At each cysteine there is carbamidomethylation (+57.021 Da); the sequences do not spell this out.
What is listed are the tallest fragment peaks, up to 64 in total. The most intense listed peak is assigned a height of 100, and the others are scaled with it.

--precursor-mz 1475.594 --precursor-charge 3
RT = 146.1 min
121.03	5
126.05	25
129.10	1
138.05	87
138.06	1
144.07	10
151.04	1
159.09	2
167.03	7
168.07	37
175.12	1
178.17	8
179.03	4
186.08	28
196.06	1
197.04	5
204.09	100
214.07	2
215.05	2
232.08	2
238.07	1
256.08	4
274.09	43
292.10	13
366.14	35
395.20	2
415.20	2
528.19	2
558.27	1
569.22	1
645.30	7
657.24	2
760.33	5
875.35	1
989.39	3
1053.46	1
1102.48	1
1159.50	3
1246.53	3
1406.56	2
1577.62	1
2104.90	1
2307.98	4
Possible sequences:
  LDWLGN[Glycan:HexNAc6Hex5NeuAc1]CSGLNDDSYGYR (prob. 0.90)
Modifications: an N-glycan of composition HexNAc6Hex5NeuAc1 on N6 | Theoretical neutral mass: 4423.7314 Da | Matched intensity: 85% | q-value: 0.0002 | Neutral mass: 4423.760 Da
Matched peaks:
121.03	5 = ?
126.05	25 = ?
129.10	1 = ?
138.05	87 = ox HexNAc fragment
138.06	1 = ?
144.07	10 = ox HexNAc fragment
151.04	1 = ?
159.09	2 = imm(W)
167.03	7 = ?
168.07	37 = ox HexNAc-2H2O
175.12	1 = y1
178.17	8 = ?
179.03	4 = ?
186.08	28 = ox HexNAc-H2O
196.06	1 = ?
197.04	5 = ?
204.09	100 = ox HexNAc
214.07	2 = ?
215.05	2 = ?
232.08	2 = ?
238.07	1 = ?
256.08	4 = ?
274.09	43 = ox NeuAc-H2O
292.10	13 = ox NeuAc
366.14	35 = ox HexHexNAc
395.20	2 = y3
415.20	2 = b3
528.19	2 = ox Hex2HexNAc
558.27	1 = y4
569.22	1 = ?
645.30	7 = y5
657.24	2 = ox HexHexNAcNeuAc
760.33	5 = y6
875.35	1 = y7
989.39	3 = y8
1053.46	1 = ?
1102.48	1 = y9
1159.50	3 = y10
1246.53	3 = y11
1406.56	2 = y12
1577.62	1 = y14
2104.90	1 = Y0
2307.98	4 = Y1

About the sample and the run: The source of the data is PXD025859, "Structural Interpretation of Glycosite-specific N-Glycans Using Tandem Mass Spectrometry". Experimental condition: organism: Mus musculus; material: brain; treatment: untreated; extract: C18 desalting, MAX then HILIC glycopeptide enrichment. Digest: trypsin. Run on Orbitrap Fusion Lumos, fragmented with HCD.